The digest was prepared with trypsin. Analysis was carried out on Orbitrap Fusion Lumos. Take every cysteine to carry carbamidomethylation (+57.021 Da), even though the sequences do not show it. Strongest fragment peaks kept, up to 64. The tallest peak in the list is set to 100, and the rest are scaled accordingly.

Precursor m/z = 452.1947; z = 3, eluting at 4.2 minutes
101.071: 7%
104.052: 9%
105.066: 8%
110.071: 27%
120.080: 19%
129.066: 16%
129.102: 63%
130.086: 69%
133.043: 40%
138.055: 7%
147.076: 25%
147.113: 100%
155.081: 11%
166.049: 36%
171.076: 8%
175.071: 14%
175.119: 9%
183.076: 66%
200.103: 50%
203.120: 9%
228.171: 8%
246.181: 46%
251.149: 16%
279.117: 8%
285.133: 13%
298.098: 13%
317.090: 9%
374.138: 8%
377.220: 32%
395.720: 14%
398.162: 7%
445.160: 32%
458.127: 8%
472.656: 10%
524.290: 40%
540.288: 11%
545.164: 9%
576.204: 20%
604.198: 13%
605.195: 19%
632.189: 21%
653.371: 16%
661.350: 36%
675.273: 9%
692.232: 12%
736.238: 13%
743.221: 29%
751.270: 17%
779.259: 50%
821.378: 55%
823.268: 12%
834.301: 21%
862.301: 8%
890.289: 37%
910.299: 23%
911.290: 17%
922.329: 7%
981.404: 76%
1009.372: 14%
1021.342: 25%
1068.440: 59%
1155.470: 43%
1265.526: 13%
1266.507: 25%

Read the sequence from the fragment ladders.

Neutral mass 1353.562 Da (precursor m/z 452.1947, 3+).

The y ions, taken from the C-terminus, build up from water plus a proton (19.018):
y1 147.113: +128.095 = K
y2 246.181: +99.068 = V
y3 377.220: +131.039 = M
y4 524.290: +147.070 = F
y5 661.350: +137.060 = H
y6 821.378: +160.028 = C(+57.02)
y7 981.404: +160.026 = C(+57.02)
y8 1068.440: +87.036 = S
y9 1155.470: +87.030 = S
Beyond the last y ion, up to the whole peptide (MH+): 199.10 = tentatively A + Q, order unknown

Combined: (199.10 Da)SSCCHFMVK. These steps give only the mass of each gap.

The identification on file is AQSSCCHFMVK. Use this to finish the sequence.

The gap of 199.10 is AQ, calculated 199.096.
The whole peptide comes to 1353.563 Da, against 1353.562 measured.

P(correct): 99%
Fragment matches: 101.071 immonium Q | 104.052 immonium M | 110.071 immonium H | 120.080 immonium F | 129.102 y1-H2O | 130.086 y1-NH3 | 133.043 immonium C(cam) | 147.076 int. SS-CO | 147.113 y1 | 175.071 int. SS | 183.076 b2-NH3 | 200.103 b2 | 228.171 y2-H2O | 246.181 y2 | 279.117 int. FM | 285.133 int. HF | 298.098 int. CH | 377.220 y3 | 458.127 int. CCH | 524.290 y4 | 576.204 int. CHFM | 605.195 int. CCHF | 661.350 y5 | 821.378 y6 | 981.404 y7 | 1068.440 y8 | 1155.470 y9 | 1265.526 y10-H2O | 1266.507 y10-NH3